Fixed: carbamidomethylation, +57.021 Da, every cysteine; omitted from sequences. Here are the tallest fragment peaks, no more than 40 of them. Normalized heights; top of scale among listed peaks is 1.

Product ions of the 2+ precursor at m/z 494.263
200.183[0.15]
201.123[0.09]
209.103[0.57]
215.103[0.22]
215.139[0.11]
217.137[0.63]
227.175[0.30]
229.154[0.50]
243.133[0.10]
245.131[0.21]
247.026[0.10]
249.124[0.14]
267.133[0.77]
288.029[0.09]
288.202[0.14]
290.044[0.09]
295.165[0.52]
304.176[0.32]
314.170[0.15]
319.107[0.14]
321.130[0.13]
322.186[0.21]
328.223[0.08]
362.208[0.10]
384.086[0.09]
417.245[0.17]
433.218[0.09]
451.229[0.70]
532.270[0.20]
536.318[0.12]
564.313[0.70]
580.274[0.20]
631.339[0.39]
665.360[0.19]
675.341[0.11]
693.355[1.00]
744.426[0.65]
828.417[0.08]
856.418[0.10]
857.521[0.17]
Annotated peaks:
y2 +YL	295.165
b2 +HA	209.103
b3 +L	322.186
b4 +E	451.229
b5 +L	564.313
b6 +E	693.355
b7 +Y	856.418
b3-H2O	304.176
b4-H2O	433.218
b6-H2O	675.341
a5	536.318
a6	665.360
int ALE	314.170
Candidate sequences:
- HALELEYL 99%
Modified residues: none
Formula: C46H70N10O14
Intensity explained: 44%
Order taken from the database: H1-A2

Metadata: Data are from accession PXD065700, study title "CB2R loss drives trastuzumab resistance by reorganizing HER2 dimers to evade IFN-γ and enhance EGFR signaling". Sample origin: Homo sapiens. Sample conditions: strain: HEK293T; material: cells; genotype: wild type. Proteins were cut into peptides with trypsin. Acquisition details: instrument Q Exactive, fragmentation HCD.